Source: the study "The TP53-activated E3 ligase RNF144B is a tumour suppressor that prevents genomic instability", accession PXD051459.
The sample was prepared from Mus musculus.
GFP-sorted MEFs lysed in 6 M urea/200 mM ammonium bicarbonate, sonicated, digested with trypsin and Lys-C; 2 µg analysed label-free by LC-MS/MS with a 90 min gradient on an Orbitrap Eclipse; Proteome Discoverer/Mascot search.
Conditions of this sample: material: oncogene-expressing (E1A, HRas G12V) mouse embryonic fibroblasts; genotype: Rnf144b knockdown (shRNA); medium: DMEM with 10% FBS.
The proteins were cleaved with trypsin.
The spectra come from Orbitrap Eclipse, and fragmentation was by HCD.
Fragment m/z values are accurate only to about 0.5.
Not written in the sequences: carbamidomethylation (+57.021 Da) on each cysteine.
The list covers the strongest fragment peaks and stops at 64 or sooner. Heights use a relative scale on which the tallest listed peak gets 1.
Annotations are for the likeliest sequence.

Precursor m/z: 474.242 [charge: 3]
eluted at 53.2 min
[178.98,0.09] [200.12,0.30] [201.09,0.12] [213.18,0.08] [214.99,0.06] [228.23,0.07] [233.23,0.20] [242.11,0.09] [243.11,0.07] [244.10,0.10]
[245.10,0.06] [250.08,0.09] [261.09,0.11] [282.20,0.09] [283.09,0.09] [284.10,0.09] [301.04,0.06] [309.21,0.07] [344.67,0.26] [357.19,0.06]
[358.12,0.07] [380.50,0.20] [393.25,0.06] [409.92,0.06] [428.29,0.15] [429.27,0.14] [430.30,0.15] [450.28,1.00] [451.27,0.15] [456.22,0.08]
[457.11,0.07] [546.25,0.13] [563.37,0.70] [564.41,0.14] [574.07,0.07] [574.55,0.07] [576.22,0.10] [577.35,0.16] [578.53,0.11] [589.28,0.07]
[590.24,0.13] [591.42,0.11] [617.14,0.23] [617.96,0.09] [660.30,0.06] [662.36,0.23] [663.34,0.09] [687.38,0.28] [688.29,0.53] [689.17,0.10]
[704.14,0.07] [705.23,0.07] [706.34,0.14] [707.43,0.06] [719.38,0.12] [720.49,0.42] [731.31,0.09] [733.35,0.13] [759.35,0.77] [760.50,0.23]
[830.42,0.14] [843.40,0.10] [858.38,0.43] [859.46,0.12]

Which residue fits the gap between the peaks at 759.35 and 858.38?
Here the gap is 99.03, a match for valine (V) with its residue mass of 99.07.

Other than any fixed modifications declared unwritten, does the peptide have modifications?
No, none.

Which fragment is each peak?
244.10 a2, 282.20 y5^2, 309.21 b6^2, 344.67 b7^2, 380.50 b8^2, 393.25 y3, 450.28 y4, 451.27 y4 isotope, 546.25 b5, 563.37 y5, 564.41 y5 isotope, 589.28 a6, 662.36 y6, 663.34 y6 isotope, 688.29 b7, 689.17 b7 isotope, 733.35 y7, 759.35 b8, 760.50 b8 isotope, 858.38 b9, 859.46 b9 isotope

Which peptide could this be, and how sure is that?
{"RDCGGAAAVLGAFR": "99%"}

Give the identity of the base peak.
The identity of the m/z 450.28 peak is y4: the last 4 residues (GAFR), charge 1+.

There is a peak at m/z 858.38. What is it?
The peak at m/z 858.38 is the ion b9, which here means the first 9 residues (RDCGGAAAV), charge 1+.

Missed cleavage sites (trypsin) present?
Yes, 1: after R1.